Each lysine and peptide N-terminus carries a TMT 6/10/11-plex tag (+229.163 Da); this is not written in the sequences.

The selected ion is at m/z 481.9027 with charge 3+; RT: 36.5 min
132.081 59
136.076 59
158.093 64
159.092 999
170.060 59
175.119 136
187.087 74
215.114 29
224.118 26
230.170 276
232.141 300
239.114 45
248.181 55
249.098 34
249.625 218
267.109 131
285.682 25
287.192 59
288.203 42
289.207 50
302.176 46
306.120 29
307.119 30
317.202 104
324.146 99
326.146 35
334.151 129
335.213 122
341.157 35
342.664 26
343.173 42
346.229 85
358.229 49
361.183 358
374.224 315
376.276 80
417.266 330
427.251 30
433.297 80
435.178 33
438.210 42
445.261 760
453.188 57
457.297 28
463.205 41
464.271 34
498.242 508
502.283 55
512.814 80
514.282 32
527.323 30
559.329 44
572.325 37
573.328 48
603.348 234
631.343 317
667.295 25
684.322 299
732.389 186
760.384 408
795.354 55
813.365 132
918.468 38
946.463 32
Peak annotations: [(175.119, "y1 +R"), (232.141, "y2 +G"), (361.183, "y3 +E"), (498.242, "y4 +H"), (249.625, "y4++"), (684.322, "y5 +W"), (342.664, "y5++"), (813.365, "y6 +E"), (287.192, "b1 +G"), (374.224, "b2 +S"), (445.261, "b3 +A"), (631.343, "b4 +W"), (760.384, "b5 +E"), (946.463, "b6 +W"), (158.093, "y1-NH3"), (215.114, "y2-NH3"), (343.173, "y3-H2O"), (667.295, "y5-NH3"), (334.151, "y5-NH3++"), (795.354, "y6-H2O"), (427.251, "b3-H2O"), (346.229, "a2"), (417.266, "a3"), (603.348, "a4"), (732.389, "a5"), (918.468, "a6"), (239.114, "HE-CO internal"), (249.098, "HE-H2O internal"), (267.109, "HE internal"), (324.146, "WH internal"), (435.178, "EWH-H2O internal"), (453.188, "EWH internal"), (159.092, "imm(W)"), (230.170, "tag ion")]
Proposed sequence: GSAWEWHEGR
Assignment confidence: secure, 99%
Formula: C62[13C]4H91N18[15N]O18
Precursor mass error: -2.2 ppm
Explained intensity: 82%
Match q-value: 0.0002
Residues the ladder does not order: none

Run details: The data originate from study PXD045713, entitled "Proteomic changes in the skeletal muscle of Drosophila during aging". The sample analysed here came from Drosophila melanogaster. Recorded for this sample: run type: fraction series; strain: w1118; material: thorax (skeletal muscle), male; mixed conditions: age 1 week and 8 weeks; fraction: 15. Enzyme: trypsin. Tandem mass spectra were obtained on Orbitrap Fusion by means of HCD fragmentation.